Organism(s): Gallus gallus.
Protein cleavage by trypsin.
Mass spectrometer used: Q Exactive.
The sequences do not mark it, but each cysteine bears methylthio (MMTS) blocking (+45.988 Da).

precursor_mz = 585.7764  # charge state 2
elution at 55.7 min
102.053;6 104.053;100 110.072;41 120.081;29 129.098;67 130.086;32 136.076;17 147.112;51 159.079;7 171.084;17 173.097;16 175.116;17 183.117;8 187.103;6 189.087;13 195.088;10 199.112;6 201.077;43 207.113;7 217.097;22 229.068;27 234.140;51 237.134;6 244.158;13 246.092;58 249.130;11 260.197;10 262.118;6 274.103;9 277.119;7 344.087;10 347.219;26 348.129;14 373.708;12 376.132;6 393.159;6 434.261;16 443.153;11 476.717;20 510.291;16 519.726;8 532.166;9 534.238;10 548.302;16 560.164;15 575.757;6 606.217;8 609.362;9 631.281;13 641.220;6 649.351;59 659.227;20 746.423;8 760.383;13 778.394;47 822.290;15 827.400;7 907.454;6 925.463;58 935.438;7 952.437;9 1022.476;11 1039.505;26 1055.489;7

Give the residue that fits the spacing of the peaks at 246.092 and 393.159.
Peak-to-peak difference 147.067; matches phenylalanine (F), residue mass 147.068.

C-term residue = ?
That is lysine (K).

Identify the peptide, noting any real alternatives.
- MNFETNSSLK | very high

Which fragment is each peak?
104.053: imm. M | 120.081: imm. F | 130.086: y1-NH3 | 147.112: y1 | 246.092: b2 | 260.197: y2 | 262.118: internal NF | 277.119: internal FE | 376.132: b3-NH3 | 393.159: b3 | 434.261: y4 | 548.302: y5 | 606.217: b5-NH3 | 649.351: y6 | 760.383: y7-H2O | 778.394: y7 | 907.454: y8-H2O | 925.463: y8 | 1022.476: y9-NH3 | 1039.505: y9
Probably co-isolated: TDGCHVYLSK/2 at m/z 584.76, with 274.103: b3 | 510.291: y4 | 609.362: y5 | 659.227: b6 | 746.423: y6 | 822.290: b7 | 952.437: y8